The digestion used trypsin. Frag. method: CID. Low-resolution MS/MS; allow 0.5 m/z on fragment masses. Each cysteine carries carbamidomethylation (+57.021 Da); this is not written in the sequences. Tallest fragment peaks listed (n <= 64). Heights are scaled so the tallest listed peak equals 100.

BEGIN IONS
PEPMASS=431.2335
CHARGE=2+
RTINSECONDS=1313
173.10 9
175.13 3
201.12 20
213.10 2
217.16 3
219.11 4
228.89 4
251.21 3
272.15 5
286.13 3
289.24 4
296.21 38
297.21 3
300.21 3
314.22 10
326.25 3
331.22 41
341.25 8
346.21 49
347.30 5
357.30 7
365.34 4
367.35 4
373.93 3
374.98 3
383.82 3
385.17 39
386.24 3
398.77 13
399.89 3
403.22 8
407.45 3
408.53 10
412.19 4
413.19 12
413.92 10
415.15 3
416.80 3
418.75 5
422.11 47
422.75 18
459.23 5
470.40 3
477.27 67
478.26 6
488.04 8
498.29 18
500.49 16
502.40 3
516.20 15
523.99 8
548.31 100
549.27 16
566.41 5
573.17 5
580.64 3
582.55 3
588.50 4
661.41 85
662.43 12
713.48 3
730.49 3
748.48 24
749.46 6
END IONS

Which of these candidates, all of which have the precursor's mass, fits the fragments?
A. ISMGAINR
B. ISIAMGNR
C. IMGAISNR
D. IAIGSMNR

Choose B, ISIAMGNR. Per candidate, the matched b and y ions number 8 for A, 14 for B, 5 for C and 5 for D.

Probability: 0.99
Fragment matches: 548.31 [y5] | 661.41 [y6] | 477.27 [y4] | 346.21 [y3] | 422.11 [p-H2O++] | 331.22 [y6++] | 385.17 [b4] | 296.21 [b3-H2O] | 748.48 [y7] | 201.12 [b2] | 498.29 [b5-H2O] | 549.27 [y5 iso1] | 516.20 [b5] | 662.43 [y6 iso1] | 314.22 [b3] | 173.10 [a2] | 357.30 [a4] | 478.26 [y4 iso1] | 749.46 [y7 iso1] | 272.15 [y2-NH3] | 289.24 [y2] | 367.35 [b4-H2O] | 175.13 [y1] | 730.49 [y7-H2O] | 386.24 [b4 iso1]